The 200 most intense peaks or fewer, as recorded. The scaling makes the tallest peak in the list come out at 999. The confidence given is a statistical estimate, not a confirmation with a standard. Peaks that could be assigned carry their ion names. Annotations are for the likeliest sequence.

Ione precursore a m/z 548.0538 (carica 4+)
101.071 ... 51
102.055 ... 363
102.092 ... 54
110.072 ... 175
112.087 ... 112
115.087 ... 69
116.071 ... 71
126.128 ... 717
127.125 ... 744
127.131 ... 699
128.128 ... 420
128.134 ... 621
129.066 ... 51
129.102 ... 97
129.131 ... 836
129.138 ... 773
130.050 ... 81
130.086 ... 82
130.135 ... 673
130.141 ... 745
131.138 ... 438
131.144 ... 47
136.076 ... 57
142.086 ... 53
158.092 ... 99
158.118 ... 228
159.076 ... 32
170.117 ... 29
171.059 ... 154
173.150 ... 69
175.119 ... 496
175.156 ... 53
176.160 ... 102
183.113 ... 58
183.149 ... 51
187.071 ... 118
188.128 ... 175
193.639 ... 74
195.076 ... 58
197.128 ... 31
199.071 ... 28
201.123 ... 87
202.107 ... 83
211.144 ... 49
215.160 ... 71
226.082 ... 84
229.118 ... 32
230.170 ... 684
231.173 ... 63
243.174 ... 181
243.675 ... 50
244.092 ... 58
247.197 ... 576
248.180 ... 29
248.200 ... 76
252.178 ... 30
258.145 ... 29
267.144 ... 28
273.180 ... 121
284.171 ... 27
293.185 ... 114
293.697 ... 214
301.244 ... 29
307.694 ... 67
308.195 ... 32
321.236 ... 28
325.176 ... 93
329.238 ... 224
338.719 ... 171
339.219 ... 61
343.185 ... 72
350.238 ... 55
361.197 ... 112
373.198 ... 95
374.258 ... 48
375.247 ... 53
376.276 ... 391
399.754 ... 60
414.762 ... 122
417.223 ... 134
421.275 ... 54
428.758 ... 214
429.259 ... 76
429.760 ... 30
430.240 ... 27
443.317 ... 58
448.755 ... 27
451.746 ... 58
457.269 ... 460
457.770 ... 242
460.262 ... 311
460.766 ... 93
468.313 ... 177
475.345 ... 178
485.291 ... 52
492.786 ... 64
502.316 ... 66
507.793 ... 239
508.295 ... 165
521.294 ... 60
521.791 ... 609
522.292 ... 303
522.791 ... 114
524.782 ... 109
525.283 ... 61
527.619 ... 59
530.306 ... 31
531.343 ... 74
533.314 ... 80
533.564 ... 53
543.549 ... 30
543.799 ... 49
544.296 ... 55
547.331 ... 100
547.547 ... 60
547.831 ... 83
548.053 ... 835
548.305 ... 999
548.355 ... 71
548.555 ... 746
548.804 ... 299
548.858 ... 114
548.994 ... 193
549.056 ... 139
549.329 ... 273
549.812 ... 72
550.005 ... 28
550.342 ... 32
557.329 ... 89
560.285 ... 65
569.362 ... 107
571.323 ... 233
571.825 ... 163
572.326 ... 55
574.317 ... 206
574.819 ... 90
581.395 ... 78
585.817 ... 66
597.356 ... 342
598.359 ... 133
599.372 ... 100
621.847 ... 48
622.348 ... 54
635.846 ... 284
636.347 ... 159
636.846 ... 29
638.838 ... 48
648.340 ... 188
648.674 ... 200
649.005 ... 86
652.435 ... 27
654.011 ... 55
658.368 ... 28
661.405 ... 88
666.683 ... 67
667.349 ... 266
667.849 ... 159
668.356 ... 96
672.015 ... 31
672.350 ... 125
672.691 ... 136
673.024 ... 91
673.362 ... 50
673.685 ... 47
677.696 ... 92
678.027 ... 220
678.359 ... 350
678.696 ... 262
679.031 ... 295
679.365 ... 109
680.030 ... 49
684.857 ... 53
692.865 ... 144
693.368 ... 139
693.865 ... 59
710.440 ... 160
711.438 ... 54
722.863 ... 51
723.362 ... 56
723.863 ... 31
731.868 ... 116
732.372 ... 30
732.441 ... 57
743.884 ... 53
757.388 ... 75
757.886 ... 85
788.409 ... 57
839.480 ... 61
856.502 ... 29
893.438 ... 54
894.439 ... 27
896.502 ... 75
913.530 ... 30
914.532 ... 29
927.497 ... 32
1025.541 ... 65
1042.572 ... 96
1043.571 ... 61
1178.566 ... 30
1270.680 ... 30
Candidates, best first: no reliable match

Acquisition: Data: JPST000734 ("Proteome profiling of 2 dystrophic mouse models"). This sample is of Mus musculus origin. Sample details: strain: C57BL/6 background; material: tibialis anterior muscle; health: mixed: healthy and Duchenne muscular dystrophy models; multiplexed genotypes: wild type, mdx, mdx52 (3 mice each); fraction: IEF fraction 66. Protease: trypsin. Instrument: Q Exactive, HCD.